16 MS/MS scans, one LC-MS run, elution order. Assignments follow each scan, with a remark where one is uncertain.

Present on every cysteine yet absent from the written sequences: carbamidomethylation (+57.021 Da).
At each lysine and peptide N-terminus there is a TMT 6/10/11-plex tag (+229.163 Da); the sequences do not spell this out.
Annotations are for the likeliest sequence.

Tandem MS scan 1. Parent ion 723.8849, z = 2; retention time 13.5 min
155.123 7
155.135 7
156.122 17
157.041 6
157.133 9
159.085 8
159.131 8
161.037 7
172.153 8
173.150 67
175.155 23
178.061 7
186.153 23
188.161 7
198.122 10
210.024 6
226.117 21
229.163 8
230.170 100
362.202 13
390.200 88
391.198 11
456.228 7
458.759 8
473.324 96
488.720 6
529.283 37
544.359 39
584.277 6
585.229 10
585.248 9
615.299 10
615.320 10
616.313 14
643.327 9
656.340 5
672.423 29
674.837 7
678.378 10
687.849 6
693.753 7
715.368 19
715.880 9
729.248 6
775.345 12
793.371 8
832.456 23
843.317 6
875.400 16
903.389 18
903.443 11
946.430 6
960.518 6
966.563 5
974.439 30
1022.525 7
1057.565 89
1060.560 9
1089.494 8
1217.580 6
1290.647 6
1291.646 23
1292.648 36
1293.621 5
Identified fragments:
ion	m/z
internal-PQ-CO	198.12
internal-PQ	226.12
tag ion	230.17
a1	362.20
b1	390.20
y2	473.32
y7++	529.28
y3	544.36
internal-PQCQA	585.25
b3	615.32
y4	672.42
precursor-NH3++	715.37
b4	775.35
y5	832.46
a5	875.40
b5	903.39
y6	960.52
b6	974.44
y7	1057.57
Leading candidate: CPQCQAPK (confidence 0.99)
Modified residues: only the fixed ones
Molecular formula: C55[13C]8H105N15[15N]2O17S2
Calculated mass: 1445.7525 Da
Precursor mass error: +1.9 ppm
Order taken from the database: P7-K8

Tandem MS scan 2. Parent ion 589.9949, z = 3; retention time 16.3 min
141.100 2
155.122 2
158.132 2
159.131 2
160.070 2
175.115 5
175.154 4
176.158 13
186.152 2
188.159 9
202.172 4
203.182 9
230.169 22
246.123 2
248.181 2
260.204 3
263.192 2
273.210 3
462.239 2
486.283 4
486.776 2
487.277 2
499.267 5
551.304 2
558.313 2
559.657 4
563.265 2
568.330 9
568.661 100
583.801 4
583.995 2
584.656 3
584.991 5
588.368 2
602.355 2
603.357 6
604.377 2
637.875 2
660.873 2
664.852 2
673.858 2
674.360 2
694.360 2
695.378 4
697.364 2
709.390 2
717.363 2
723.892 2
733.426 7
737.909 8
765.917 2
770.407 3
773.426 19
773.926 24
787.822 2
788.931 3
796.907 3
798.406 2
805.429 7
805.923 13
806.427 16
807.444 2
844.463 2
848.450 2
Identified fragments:
ion	m/z
tag ion	230.17
b3-CH4SO	499.27
b3	563.27
precursor-CH4SO+++	568.66
precursor-H2O+++	584.00
y6++	603.36
y3	604.38
y7++	660.87
y4	733.43
y5	848.45
Leading candidate: M[+15.9949]ADKDEVEK (confidence 0.90)
Modified residues: oxidation on M1
Molecular formula: C67[13C]12H133N14[15N]3O25S
Calculated mass: 1766.9693 Da
Precursor mass error: -3.6 ppm
Order taken from the database: M1-A2, V7-K9

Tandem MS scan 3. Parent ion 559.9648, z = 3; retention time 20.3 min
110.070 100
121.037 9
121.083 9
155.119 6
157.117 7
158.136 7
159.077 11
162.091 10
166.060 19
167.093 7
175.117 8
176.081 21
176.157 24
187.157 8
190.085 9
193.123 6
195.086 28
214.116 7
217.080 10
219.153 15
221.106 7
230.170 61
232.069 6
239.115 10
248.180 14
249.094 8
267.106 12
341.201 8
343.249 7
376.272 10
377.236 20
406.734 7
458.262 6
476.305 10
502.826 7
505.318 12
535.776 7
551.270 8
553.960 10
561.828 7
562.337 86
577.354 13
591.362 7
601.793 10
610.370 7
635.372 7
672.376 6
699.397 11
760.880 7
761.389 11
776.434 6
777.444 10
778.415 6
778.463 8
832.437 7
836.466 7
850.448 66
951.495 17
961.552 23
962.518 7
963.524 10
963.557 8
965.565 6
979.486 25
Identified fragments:
ion	m/z
immonium H	110.07
internal-TG	159.08
internal-HG-CO	167.09
internal-HG	195.09
internal-TD	217.08
tag ion	230.17
internal-EH-CO	239.12
internal-EH	267.11
y4-H2O++	341.20
y1	376.27
b1	377.24
b2	476.31
y2	505.32
y8++	551.27
precursor-H2O+++	553.96
y3	562.34
b3	577.35
y9++	601.79
y4	699.40
b6-H2O	832.44
b6	850.45
a7	951.50
b7	979.49
Leading candidate: FVTGTDEHGEK (confidence 0.99)
Modified residues: only the fixed ones
Molecular formula: C68[13C]8H118N16[15N]2O24
Calculated mass: 1676.8775 Da
Precursor mass error: -3.0 ppm
Order taken from the database: G4-D6

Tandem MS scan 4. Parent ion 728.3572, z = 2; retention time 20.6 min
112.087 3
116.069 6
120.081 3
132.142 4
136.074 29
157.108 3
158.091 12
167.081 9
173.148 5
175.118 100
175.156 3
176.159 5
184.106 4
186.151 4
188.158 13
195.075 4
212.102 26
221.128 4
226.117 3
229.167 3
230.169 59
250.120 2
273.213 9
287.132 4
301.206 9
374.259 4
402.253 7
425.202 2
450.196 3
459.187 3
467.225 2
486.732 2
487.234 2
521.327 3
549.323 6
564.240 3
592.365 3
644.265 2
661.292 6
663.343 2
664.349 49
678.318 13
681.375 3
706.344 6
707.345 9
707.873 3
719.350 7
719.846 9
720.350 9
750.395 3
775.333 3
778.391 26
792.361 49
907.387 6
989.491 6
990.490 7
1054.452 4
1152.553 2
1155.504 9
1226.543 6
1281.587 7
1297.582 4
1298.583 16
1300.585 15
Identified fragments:
ion	m/z
immonium R-NH3	112.09
immonium F	120.08
immonium Y	136.07
y1-H2O	157.11
y1-NH3	158.09
y1	175.12
internal-NP-CO	184.11
internal-NP	212.10
tag ion	230.17
a1	273.21
y2-NH3	287.13
b1	301.21
a2	374.26
b2	402.25
y3-NH3	450.20
y3	467.23
a3	521.33
b3	549.32
y4-NH3	564.24
y5-NH3	661.29
b4	664.35
y5	678.32
precursor-H2O++	719.35
precursor-NH3++	719.85
precursor-NH3++ iso1	720.35
a5	750.40
y6-NH3	775.33
b5	778.39
y6	792.36
y7	907.39
b7	989.49
b7 iso1	990.49
y8	1054.45
b8	1152.55
y9	1155.50
b9	1281.59
Leading candidate: ATFDNPNYER (confidence 0.99)
Modified residues: only the fixed ones
Molecular formula: C61[13C]4H95N16[15N]O21
Calculated mass: 1454.6993 Da
Precursor mass error: +0.4 ppm
Order taken from the database: P6-N7

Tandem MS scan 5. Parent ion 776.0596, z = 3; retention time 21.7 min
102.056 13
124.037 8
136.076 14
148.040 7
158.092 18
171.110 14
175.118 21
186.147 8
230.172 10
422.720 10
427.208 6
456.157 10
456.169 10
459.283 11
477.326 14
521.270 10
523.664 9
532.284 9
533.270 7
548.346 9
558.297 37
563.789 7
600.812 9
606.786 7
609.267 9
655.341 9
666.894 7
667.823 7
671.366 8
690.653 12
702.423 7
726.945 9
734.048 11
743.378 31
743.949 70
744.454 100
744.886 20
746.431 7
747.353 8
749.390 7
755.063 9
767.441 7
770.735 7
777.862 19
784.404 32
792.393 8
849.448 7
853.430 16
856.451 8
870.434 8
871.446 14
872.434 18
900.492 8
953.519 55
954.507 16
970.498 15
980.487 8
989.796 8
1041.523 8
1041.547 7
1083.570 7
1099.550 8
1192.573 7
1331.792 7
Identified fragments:
ion	m/z
immonium E	102.06
y1-NH3	158.09
y1	175.12
tag ion	230.17
a2	459.28
y11-H2O++	532.28
y6	558.30
y8	743.38
b5	784.40
b6-H2O	853.43
y9	856.45
b6	871.45
y10	953.52
b7	970.50
b8	1041.55
Leading candidate: QEPAESVAGM[+15.9949]QPIGQPASGAR (confidence 0.90)
Modified residues: oxidation on M10
Molecular formula: C94[13C]4H161N28[15N]O34S
Calculated mass: 2325.1586 Da
Precursor mass error: -0.7 ppm
Order taken from the database: Q1-E5, G9-Q11, G14-Q15, P16-A20

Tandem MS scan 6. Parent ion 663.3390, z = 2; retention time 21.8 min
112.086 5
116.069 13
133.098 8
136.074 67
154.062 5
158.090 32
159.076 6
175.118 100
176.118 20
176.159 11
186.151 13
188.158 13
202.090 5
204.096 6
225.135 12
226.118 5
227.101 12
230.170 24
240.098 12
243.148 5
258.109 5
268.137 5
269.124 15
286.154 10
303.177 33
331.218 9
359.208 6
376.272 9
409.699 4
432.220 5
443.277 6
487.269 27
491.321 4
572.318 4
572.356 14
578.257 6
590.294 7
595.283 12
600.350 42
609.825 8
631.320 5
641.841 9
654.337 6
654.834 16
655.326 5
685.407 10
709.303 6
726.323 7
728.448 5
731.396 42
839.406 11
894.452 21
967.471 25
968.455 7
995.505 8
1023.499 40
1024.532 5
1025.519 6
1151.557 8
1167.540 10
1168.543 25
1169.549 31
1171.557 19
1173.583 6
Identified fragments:
ion	m/z
immonium R-NH3	112.09
immonium Y	136.07
y1-NH3	158.09
y1	175.12
tag ion	230.17
internal-EQ-H2O	240.10
internal-EQ	258.11
y2-NH3	286.15
y2	303.18
a1	331.22
b1	359.21
y3	432.22
b2	487.27
a3	572.36
y4-NH3	578.26
y4	595.28
b3	600.35
precursor-H2O++	654.34
precursor-NH3++	654.83
y5-NH3	709.30
y5	726.32
b4	731.40
y6	839.41
b5	894.45
y7	967.47
a6	995.51
b6	1023.50
b7	1151.56
Leading candidate: EQLMYEQR (confidence 0.99)
Modified residues: only the fixed ones
Molecular formula: C54[13C]4H93N14[15N]O18S
Calculated mass: 1324.6648 Da
Precursor mass error: -1.0 ppm
Order taken from the database: none

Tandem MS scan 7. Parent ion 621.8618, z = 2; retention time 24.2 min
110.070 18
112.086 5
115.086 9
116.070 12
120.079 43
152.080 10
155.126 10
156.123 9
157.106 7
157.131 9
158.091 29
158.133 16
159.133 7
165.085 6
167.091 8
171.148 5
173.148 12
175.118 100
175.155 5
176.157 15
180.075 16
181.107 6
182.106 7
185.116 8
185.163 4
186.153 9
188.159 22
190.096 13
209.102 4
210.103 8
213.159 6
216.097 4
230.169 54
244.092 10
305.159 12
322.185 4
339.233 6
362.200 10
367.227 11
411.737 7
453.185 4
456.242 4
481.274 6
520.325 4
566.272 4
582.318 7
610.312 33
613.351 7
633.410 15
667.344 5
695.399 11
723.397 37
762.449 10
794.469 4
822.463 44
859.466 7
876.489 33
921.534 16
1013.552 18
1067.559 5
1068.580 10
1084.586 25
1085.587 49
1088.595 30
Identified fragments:
ion	m/z
immonium H	110.07
immonium R-NH3	112.09
immonium F	120.08
y1-H2O	157.11
y1-NH3	158.09
y1	175.12
internal-IV-CO	185.16
internal-IV	213.16
internal-NE-CO	216.10
tag ion	230.17
internal-NE	244.09
y2-NH3	305.16
y2	322.19
a1	339.23
b4++	362.20
b1	367.23
b5++	411.74
internal-NEIV	456.24
b2	481.27
y4	520.33
a3	582.32
b3	610.31
precursor-NH3++	613.35
y5	633.41
a4	695.40
b4	723.40
y6	762.45
a5	794.47
b5	822.46
y7-NH3	859.47
y7	876.49
b6	921.53
Leading candidate: HNEIVVFR (confidence 0.99)
Modified residues: only the fixed ones
Molecular formula: C54[13C]4H92N15[15N]O14
Calculated mass: 1241.7083 Da
Precursor mass error: +0.6 ppm
Order taken from the database: none

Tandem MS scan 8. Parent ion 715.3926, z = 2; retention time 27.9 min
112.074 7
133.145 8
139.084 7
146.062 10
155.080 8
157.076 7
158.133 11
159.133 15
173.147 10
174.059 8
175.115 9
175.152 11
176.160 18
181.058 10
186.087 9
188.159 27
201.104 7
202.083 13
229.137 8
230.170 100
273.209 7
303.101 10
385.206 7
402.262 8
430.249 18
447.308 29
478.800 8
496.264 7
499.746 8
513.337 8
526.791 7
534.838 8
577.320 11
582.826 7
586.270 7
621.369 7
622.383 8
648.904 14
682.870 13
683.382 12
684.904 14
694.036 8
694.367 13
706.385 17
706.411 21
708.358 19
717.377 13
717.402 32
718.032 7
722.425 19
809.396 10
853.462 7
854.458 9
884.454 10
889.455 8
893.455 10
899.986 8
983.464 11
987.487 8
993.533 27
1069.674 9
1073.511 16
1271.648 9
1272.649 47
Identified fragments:
ion	m/z
tag ion	230.17
a1	273.21
a2	402.26
b2	430.25
y2	447.31
b3	577.32
y4	621.37
precursor-H2O++	706.39
b4	708.36
y5	722.43
b5	809.40
y6	853.46
b7	983.46
Leading candidate: AEFMTSSAK (confidence 0.99)
Modified residues: only the fixed ones
Molecular formula: C57[13C]8H106N12[15N]2O19S
Calculated mass: 1428.7688 Da
Precursor mass error: +1.3 ppm
Order taken from the database: A1-E2, A8-K9

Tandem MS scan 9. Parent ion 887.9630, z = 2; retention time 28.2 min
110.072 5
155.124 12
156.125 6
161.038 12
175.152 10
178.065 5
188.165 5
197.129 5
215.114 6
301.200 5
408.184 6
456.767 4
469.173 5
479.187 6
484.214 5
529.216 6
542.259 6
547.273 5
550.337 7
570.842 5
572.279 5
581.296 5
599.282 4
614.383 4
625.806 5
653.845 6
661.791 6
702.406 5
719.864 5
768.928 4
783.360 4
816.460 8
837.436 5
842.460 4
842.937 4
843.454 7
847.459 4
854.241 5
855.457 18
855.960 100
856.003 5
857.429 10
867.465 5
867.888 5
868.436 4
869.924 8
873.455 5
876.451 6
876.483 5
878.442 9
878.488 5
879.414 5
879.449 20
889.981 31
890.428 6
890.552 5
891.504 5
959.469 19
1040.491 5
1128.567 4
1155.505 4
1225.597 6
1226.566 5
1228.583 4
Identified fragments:
ion	m/z
b7-NH3++	547.27
y3	550.34
b5	816.46
precursor-CH4SO++	855.96
precursor-NH3++	879.45
y6	959.47
b8	1225.60
Leading candidate: RAPFDM[+15.9949]FDSSK (confidence 0.60)

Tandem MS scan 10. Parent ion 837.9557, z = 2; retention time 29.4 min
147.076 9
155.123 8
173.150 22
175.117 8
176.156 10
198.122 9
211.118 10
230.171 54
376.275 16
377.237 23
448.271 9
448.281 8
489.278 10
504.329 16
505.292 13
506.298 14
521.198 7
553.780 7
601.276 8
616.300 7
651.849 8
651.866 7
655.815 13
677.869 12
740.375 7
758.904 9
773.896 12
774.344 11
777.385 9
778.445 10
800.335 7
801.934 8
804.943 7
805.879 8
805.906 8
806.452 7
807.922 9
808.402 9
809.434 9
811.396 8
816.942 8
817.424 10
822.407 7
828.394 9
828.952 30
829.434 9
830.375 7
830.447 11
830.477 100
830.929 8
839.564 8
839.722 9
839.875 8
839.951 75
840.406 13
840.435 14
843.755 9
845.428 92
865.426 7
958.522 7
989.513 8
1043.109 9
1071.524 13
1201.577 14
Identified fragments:
ion	m/z
tag ion	230.17
y1	376.28
b1	377.24
b2	448.28
b3	505.29
b6-NH3	828.39
precursor-H2O++	828.95
precursor-NH3++	829.43
y5	830.48
b6	845.43
b8	1071.52
Leading candidate: FAGPQDPEEVK (confidence 0.99)
Modified residues: only the fixed ones
Molecular formula: C70[13C]8H121N15[15N]2O23
Calculated mass: 1673.9030 Da
Precursor mass error: -3.7 ppm
Order taken from the database: P4-D6, P7-E8, E9-V10

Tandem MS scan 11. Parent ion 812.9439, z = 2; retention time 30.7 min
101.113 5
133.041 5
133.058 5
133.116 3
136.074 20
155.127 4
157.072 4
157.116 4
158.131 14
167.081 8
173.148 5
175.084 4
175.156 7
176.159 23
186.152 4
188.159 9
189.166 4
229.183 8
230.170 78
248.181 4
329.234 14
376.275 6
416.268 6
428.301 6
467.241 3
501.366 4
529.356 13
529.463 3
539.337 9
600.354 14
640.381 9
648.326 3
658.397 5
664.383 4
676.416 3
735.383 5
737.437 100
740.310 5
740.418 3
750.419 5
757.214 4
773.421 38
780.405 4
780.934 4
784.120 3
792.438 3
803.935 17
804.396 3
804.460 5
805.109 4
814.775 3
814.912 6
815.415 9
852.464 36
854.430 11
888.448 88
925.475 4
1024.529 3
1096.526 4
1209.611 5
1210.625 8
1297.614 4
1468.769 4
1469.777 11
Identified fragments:
ion	m/z
immonium Y	136.07
tag ion	230.17
b1	329.23
y1	376.28
b2	416.27
b3	529.36
y2	539.34
y3	640.38
b4	658.40
y4	737.44
b5	773.42
precursor-H2O++	803.94
y5	852.46
b6	888.45
y7	1096.53
y8	1209.61
Leading candidate: VSLEDDPTYK (confidence 0.99)
Modified residues: only the fixed ones
Molecular formula: C67[13C]8H119N13[15N]2O24
Calculated mass: 1623.8761 Da
Precursor mass error: -1.8 ppm
Order taken from the database: none

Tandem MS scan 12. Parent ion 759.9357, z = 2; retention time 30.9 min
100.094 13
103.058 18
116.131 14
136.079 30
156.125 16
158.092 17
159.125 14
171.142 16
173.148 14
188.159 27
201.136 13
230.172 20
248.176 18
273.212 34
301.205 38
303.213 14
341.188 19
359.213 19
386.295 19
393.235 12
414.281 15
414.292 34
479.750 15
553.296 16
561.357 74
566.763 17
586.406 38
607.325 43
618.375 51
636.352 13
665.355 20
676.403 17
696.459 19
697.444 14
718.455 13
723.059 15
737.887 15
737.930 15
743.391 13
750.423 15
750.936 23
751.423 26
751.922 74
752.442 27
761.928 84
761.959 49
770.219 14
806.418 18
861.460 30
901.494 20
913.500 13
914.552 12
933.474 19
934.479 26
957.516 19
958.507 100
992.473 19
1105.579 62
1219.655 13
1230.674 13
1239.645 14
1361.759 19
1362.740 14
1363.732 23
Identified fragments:
ion	m/z
a1	273.21
b1	301.21
a2	386.30
b2	414.29
y8++	553.30
b3	561.36
y4	618.38
precursor-H2O++	750.94
precursor-NH3++	751.42
y6	861.46
b6	901.49
b7	958.51
y8	1105.58
Leading candidate: AIFPNEGANK (confidence 0.98)
Modified residues: only the fixed ones
Molecular formula: C63[13C]8H113N15[15N]2O19
Calculated mass: 1517.8608 Da
Precursor mass error: -2.6 ppm
Order taken from the database: N5-E6, A8-K10

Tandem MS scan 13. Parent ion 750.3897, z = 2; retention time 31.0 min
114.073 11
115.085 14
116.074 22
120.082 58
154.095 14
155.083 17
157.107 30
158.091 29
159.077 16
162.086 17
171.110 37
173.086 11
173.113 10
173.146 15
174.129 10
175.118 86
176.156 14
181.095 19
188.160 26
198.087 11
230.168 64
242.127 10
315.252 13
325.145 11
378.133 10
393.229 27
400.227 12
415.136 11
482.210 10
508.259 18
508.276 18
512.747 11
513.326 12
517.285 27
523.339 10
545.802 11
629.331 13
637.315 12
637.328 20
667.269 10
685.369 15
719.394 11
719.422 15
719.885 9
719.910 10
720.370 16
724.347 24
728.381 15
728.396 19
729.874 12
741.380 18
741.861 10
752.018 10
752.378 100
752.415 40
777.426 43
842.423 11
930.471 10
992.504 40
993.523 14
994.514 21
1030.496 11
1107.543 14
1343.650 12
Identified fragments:
ion	m/z
immonium F	120.08
y1-H2O	157.11
y1-NH3	158.09
y1	175.12
tag ion	230.17
b1	393.23
b2	508.26
precursor-H2O++	741.38
precursor-NH3++	741.86
y7	777.43
y9	992.50
y10	1107.54
Leading candidate: YDQSFPTISGR (confidence 0.90)
Modified residues: only the fixed ones
Molecular formula: C64[13C]4H103N16[15N]O21
Calculated mass: 1498.7619 Da
Precursor mass error: +2.0 ppm
Order taken from the database: Q3-S4, F5-G10

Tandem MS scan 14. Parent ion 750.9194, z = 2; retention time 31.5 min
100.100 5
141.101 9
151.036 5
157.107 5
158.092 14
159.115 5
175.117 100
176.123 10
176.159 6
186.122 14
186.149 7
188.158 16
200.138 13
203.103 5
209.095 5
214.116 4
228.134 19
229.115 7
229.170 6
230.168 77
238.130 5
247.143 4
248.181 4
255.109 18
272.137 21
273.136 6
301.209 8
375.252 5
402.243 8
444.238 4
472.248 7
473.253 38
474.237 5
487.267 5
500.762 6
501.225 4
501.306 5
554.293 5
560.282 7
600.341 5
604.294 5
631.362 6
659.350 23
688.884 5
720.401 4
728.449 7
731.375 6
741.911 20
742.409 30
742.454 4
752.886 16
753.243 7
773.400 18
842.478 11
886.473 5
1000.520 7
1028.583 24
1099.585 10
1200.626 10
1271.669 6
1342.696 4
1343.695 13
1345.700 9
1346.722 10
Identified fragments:
ion	m/z
y1-H2O	157.11
y1-NH3	158.09
y1	175.12
y1 iso1	176.12
internal-VN-CO	186.12
internal-NI-CO	200.14
internal-VN	214.12
internal-NI	228.13
tag ion	230.17
y2-NH3	272.14
b1	301.21
y3	402.24
b3	473.25
y4	501.31
b4	560.28
b5	659.35
precursor-H2O++	741.91
precursor-NH3++	742.41
b6	773.40
y7	842.48
b7	886.47
b8	1000.52
y9	1028.58
b9	1099.59
y11	1200.63
Leading candidate: AGDSVNINVLNR (confidence 0.99)
Modified residues: only the fixed ones
Molecular formula: C60[13C]4H110N19[15N]O21
Calculated mass: 1499.8259 Da
Precursor mass error: -1.1 ppm
Order taken from the database: G2-D3, L10-N11

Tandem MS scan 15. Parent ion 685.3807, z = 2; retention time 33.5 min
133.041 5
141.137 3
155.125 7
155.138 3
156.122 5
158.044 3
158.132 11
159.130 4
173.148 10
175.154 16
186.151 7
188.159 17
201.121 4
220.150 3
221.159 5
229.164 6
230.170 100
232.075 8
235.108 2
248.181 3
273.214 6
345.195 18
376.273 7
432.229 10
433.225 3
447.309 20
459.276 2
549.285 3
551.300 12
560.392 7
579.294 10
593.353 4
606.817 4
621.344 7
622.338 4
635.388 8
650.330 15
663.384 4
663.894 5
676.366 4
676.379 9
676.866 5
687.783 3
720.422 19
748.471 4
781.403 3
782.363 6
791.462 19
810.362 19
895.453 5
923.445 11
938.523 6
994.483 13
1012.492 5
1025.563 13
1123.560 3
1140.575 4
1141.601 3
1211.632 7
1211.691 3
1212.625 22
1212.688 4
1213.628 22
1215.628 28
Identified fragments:
ion	m/z
immonium C(cam)	133.04
tag ion	230.17
b1	345.20
y1	376.27
b2	432.23
y2	447.31
a3	551.30
y3	560.39
b3	579.29
a4	622.34
b4	650.33
precursor-H2O++	676.38
precursor-NH3++	676.87
y4	720.42
a5	782.36
y5	791.46
b5	810.36
a6	895.45
b6	923.45
y6	938.52
b7	994.48
y7	1025.56
Leading candidate: DSFACLAK (confidence 0.99)
Modified residues: only the fixed ones
Molecular formula: C55[13C]8H102N12[15N]2O17S
Calculated mass: 1368.7477 Da
Precursor mass error: -0.6 ppm
Order taken from the database: none

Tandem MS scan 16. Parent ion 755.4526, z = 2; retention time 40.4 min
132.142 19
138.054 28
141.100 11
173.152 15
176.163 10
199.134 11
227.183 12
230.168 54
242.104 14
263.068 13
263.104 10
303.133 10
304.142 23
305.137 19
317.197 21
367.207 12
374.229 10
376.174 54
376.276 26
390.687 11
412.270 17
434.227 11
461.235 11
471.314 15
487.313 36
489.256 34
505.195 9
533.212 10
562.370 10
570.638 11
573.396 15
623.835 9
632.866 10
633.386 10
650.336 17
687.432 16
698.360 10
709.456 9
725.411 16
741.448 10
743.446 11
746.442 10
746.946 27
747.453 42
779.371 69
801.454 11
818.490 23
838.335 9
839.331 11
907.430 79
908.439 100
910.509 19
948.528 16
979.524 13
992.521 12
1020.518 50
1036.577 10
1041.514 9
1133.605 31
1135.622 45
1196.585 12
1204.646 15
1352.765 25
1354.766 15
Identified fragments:
ion	m/z
tag ion	230.17
b1	317.20
y1	376.28
b2-H2O	412.27
b3	487.31
y3	562.37
b5	687.43
y4	709.46
precursor-H2O++	746.44
precursor-NH3++	746.95
precursor-NH3++ iso1	747.45
b6	801.45
y6	910.51
b7	948.53
Leading candidate: SLGISNFSVK (confidence 0.99)
Modified residues: only the fixed ones
Molecular formula: C63[13C]8H118N14[15N]2O19
Calculated mass: 1508.8968 Da
Precursor mass error: -4.1 ppm
Order taken from the database: L2-G3, S8-V9

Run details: The study profiles the proteins of extracellular vesicles isolated from the culture medium of the microalga Haematococcus pluvialis at three growth stages (green vegetative motile, green nonmotile, red nonmotile cyst), grown under high light and sodium acetate stress. Two biological replicates per stage were TMT-labelled, pooled, and fractionated by HPLC before LC-MS/MS. EVs isolated from culture medium; proteins extracted with an exosome protein kit, reduced with DTT, alkylated with iodoacetamide, trypsin digested, C18 desalted, TMT labelled, HPLC fractionated, LC-MS/MS, MaxQuant. Cleavage enzyme: trypsin.